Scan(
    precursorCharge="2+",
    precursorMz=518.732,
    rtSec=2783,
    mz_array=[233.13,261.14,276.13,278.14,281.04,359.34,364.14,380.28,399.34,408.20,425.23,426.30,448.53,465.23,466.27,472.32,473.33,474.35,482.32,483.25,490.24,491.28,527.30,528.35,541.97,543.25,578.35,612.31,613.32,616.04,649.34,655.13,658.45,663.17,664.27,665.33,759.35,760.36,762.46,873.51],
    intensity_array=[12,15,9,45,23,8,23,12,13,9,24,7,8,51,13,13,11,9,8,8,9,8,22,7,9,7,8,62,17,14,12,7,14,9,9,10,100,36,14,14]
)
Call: YNFFTGC[+57.0215]K [0.99]
Modified residues: carbamidomethylation on C7 | Calculated monoisotopic mass: 1035.4484 Da | Share of listed intensity explained: 62% | Bonds covered: 5 of 7 | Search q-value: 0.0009 | Organism: Trypanosoma cruzi | Measured neutral mass: 1035.449 Da | Order taken from the database: G6-K8
Peak identities: 233.13 y4++ | 261.14 b2-NH3 | 278.14 b2 | 364.14 y3 | 380.28 y6++ | 408.20 b3-NH3 | 425.23 b3 | 426.30 b3 13C | 465.23 y4 | 466.27 y4 13C | 612.31 y5 | 613.32 y5 13C | 759.35 y6 | 760.36 y6 13C | 873.51 y7

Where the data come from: In terms of species, the sample is from Trypanosoma cruzi Dm28c. Experimental condition: strain: Dm28c; genotype: wild type. The protease used was trypsin. The spectra were recorded on LTQ Orbitrap XL ETD. MS2 resolution: low (0.5 m/z tolerance).